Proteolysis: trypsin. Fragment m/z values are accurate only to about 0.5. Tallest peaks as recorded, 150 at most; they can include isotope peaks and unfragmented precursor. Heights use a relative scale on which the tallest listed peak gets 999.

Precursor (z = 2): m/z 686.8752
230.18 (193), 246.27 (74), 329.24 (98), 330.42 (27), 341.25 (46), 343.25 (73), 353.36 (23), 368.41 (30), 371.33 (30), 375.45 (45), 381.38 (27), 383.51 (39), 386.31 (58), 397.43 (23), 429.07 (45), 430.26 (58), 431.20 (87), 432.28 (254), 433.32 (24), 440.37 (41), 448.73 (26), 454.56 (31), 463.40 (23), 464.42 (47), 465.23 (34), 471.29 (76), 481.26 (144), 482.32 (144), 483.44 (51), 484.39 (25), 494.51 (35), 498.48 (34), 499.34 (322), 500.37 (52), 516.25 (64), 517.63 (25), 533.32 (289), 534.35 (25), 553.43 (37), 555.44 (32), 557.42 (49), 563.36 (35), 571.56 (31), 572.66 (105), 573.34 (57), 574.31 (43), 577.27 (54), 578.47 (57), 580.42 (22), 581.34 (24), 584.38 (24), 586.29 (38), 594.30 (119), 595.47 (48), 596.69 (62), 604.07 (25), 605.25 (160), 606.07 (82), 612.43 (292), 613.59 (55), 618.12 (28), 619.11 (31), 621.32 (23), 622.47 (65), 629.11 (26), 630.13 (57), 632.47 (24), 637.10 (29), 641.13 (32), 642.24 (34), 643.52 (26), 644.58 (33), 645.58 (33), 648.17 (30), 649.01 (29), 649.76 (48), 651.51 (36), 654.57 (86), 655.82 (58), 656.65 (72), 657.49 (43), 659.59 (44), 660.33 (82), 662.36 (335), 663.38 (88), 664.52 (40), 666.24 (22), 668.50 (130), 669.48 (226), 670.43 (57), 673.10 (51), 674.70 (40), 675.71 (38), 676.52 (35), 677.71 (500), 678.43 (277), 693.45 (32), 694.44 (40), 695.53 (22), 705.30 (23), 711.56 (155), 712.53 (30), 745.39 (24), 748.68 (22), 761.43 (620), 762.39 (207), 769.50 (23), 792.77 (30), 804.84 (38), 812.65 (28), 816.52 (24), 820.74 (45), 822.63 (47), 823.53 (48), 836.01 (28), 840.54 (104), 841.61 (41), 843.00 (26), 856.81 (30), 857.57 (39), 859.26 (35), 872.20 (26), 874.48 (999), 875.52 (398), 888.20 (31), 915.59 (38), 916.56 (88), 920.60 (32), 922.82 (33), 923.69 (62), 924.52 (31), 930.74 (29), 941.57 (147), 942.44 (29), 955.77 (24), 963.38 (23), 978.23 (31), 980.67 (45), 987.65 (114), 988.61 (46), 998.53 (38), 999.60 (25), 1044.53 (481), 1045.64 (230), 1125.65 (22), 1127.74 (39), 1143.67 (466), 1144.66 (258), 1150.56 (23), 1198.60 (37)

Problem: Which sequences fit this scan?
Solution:
1) TQVGIIVETGEAR (confidence 99%)

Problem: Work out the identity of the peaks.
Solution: 246.27 (y2); 432.28 (y4); 533.32 (y5); 662.36 (y6); 761.43 (y7); 874.48 (y8); 987.65 (y9); 1044.53 (y10); 1143.67 (y11); 572.66 (y11(2+)); 230.18 (b2); 329.24 (b3); 386.31 (b4); 499.34 (b5); 612.43 (b6); 711.56 (b7); 840.54 (b8); 941.57 (b9); 998.53 (b10); 1198.60 (b12); 516.25 (y5-NH3); 1125.65 (y11-H2O); 481.26 (b5-H2O); 482.32 (b5-NH3); 693.45 (b7-H2O); 694.44 (b7-NH3); 823.53 (b8-NH3); 677.71 (precursor-H2O(2+)); 433.32 (y4 M+1); 483.44 (b5-NH3 M+1); 500.37 (b5 M+1); 534.35 (y5 M+1); 613.59 (b6 M+1); 663.38 (y6 M+1); 695.53 (b7-NH3 M+1); 712.53 (b7 M+1); 762.39 (y7 M+1); 841.61 (b8 M+1); 875.52 (y8 M+1); 942.44 (b9 M+1); 988.61 (y9 M+1); 999.60 (b10 M+1); 1045.64 (y10 M+1); 1144.66 (y11 M+1)

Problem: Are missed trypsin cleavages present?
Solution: There are none.